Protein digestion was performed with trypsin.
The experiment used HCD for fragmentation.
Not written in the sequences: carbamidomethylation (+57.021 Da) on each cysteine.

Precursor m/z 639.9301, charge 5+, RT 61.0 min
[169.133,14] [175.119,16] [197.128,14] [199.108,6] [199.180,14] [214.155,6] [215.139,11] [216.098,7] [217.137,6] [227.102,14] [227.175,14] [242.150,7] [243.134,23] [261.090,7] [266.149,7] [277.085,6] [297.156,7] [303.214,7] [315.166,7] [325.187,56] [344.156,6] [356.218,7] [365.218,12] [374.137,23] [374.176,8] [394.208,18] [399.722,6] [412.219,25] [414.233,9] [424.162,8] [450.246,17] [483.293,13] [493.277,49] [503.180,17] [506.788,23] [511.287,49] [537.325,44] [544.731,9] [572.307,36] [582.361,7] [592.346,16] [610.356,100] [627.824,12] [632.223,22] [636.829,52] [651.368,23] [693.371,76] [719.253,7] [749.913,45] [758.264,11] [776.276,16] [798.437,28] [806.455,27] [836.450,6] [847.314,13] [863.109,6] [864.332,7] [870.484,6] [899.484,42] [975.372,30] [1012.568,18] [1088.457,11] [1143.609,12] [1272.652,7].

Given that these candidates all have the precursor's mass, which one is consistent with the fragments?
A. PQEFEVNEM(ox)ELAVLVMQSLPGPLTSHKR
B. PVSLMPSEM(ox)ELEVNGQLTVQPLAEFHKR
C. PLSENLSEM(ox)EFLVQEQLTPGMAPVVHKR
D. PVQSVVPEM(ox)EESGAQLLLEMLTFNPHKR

Option D: PVQSVVPEM(ox)EESGAQLLLEMLTFNPHKR. b and y ion matches: 2 for A, 4 for B, 2 for C and 24 for D.

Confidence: 99%
Fragment annotation:
a_2 169.133
y_1 175.119
b_2 197.128
int(PE-CO) 199.108
int(LL-CO) 199.180
int(QL-CO) 214.155
int(LT) 215.139
int(QS) 216.098
int(PE) 227.102
int(LL) 227.175
int(QL) 242.150
int(LE) 243.134
int(EM) 261.090
int(EM(ox)) 277.085
int(VQS-H2O) 297.156
y_2 303.214
int(VQS) 315.166
b_3 325.187
int(SGAQ) 344.156
int(LLE) 356.218
int(PEM(ox)) 374.137
int(LEM) 374.176
b_4-H2O 394.208
y_6++ 399.722
b_4 412.219
int(VQSV) 414.233
y_7++ 450.246
a_5 483.293
b_5-H2O 493.277
int(PEM(ox)E) 503.180
y_8++ 506.788
b_5 511.287
y_4 537.325
y_9++ 572.307
a_6 582.361
b_6-H2O 592.346
b_6 610.356
y_10-H2O++ 627.824
int(PEM(ox)EE) 632.223
y_10++ 636.829
y_5 651.368
y_11++ 693.371
int(PEM(ox)EES) 719.253
y_12++ 749.913
y_6 798.437
y_13++ 806.455
b_8 836.450
y_14++ 870.484
y_7 899.484
y_8 1012.568
y_9 1143.609
y_10 1272.652